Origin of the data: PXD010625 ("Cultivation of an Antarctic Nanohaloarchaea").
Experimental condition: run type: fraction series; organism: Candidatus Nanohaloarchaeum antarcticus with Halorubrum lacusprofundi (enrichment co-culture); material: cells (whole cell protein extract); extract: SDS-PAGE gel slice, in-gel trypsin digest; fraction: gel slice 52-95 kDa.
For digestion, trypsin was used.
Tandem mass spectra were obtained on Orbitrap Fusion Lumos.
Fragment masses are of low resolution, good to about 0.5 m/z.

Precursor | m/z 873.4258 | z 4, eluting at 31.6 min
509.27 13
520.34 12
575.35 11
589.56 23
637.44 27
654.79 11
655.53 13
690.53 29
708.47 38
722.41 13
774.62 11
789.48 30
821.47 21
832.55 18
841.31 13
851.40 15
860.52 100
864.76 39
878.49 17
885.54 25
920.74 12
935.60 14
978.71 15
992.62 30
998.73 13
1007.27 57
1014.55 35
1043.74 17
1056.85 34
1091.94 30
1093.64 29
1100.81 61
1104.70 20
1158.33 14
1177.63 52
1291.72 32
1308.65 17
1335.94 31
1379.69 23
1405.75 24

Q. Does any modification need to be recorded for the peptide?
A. No modification to report.

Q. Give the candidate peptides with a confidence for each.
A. RPYDSAVAPGYMAVGDAAGHVNPTTGGGIAGAAYAGK [99%]

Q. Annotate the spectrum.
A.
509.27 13 y5+
520.34 12 ?
575.35 11 ?
589.56 23 b11++
637.44 27 y7+
654.79 11 b12++
655.53 13 ?
690.53 29 b13++ or b6+
708.47 38 y8+
722.41 13 ?
774.62 11 ?
789.48 30 b7+
821.47 21 y9+
832.55 18 ?
841.31 13 ?
851.40 15 ?
860.52 100 b8+
864.76 39 ?
878.49 17 y10+
885.54 25 y20++
920.74 12 ?
935.60 14 y11+
978.71 15 y22++
992.62 30 y12+
998.73 13 ?
1007.27 57 y23++
1014.55 35 b10+
1043.74 17 b21++
1056.85 34 y24++
1091.94 30 ?
1093.64 29 y13+
1100.81 61 b22++
1104.70 20 ?
1158.33 14 ?
1177.63 52 b11+
1291.72 32 y15+
1308.65 17 b12+
1335.94 31 b28++
1379.69 23 b13+
1405.75 24 y16+

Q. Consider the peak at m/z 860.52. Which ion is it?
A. That's b8+ at m/z 860.52, in other words the first 8 residues (RPYDSAVA), charge 1+.

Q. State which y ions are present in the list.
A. y5, y7, y8, y9, y10, y11, y12, y13, y15, y16, y20, y22, y23 and y24.

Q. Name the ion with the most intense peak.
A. The ion b8+ gives the peak at m/z 860.52; it corresponds to the first 8 residues (RPYDSAVA), charge 1+.

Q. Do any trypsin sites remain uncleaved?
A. None.